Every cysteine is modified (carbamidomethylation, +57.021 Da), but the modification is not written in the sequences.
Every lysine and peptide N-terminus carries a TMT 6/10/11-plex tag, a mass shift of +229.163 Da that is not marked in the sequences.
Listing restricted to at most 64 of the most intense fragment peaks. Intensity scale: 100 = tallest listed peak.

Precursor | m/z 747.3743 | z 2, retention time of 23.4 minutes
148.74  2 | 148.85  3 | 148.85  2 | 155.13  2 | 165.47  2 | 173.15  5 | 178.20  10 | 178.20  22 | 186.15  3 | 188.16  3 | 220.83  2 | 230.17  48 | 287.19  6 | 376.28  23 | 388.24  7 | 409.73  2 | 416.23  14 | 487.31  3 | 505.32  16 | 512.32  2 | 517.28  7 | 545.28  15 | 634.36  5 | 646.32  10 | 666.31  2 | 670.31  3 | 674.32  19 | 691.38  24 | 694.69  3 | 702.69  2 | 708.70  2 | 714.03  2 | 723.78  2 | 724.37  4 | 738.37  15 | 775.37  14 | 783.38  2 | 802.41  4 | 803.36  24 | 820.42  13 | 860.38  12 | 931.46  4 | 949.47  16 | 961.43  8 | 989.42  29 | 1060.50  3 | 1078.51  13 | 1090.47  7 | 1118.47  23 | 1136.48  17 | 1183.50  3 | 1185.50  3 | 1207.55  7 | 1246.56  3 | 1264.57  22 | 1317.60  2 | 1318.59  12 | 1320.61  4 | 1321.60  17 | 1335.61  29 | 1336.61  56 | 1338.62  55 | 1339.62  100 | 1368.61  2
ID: GEEEEGEEK
Estimated probability: 99%
Theoretical neutral mass: 1492.7299 Da
Intensity explained: 49%
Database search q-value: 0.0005
Precursor neutral mass: 1492.734 Da
Residues whose order the peaks leave open: none
Annotated peaks: 230.17 whole tag | 287.19 b1 | 376.28 y1 | 388.24 a2 | 416.23 b2 | 487.31 y2-H2O | 505.32 y2 | 517.28 a3 | 545.28 b3 | 634.36 y3 | 646.32 a4 | 674.32 b4 | 691.38 y4 | 738.37 precursor-H2O^2+ | 775.37 a5 | 802.41 y5-H2O | 803.36 b5 | 820.42 y5 | 860.38 b6 | 931.46 y6-H2O | 949.47 y6 | 961.43 a7 | 989.42 b7 | 1060.50 y7-H2O | 1078.51 y7 | 1090.47 a8 | 1118.47 b8 | 1207.55 y8

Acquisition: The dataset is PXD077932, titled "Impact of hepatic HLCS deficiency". Sample: Mus musculus. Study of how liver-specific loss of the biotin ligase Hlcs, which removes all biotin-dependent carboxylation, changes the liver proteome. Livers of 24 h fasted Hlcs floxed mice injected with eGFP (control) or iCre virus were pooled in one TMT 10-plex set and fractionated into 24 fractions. Liver lysed in 8 M urea/TEAB, digested with LysC and trypsin, TMT 10-plex labelled, basic pH reverse-phase fractionation into 24 fractions, each run 2 h on Easy nLC 1200 with Orbitrap Fusion Lumos, HCD MS2. Sample conditions: run type: fraction series; material: liver; genotype: Hlcs floxed; time: 24 h fasted; tmt mix: eGFP-injected control and iCre-injected Hlcs liver knockout; fraction: 22. Enzyme: trypsin. MS2 spectra: HCD, acquired on Orbitrap Fusion Lumos.